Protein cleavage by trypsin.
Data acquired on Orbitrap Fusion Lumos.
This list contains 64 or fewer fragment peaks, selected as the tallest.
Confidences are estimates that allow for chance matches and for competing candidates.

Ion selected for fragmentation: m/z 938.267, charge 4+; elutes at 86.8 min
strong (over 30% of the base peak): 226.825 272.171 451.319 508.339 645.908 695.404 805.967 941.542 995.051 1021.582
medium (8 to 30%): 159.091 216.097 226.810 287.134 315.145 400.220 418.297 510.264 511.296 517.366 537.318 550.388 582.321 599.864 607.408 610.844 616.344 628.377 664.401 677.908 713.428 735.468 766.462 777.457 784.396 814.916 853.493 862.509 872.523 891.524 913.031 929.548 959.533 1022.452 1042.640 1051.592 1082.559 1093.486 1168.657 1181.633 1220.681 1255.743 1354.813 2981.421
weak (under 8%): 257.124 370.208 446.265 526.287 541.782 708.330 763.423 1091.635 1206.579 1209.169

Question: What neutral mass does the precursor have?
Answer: Evaluating 4 × (m/z − 1.00728) gives 3749.039 Da.

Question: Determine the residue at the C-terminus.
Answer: Lysine, written K.

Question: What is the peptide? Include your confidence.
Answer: NTAIGAGAGALGGAVLTDGSTLGTLGGAAVGGVIGHQVGK[TMTpro]
ID confidence: firm

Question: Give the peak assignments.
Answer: 451.319 y1, 508.339 y2, 607.408 y3, 735.468 y4, 872.523 y5, 929.548 y6, 1042.640 y7, 599.864 y9 2+, 1255.743 y10, 628.377 y10 2+, 1354.813 y11, 677.908 y11 2+, 713.428 y12 2+, 777.457 y14 2+, 805.967 y15 2+, 862.509 y16 2+, 913.031 y17 2+, 941.542 y18 2+, 216.097 b2, 287.134 b3, 400.220 b4, 784.396 b10, 1082.559 b14, 1181.633 b15, 510.264 b6-H2O, 257.124 GAGA internal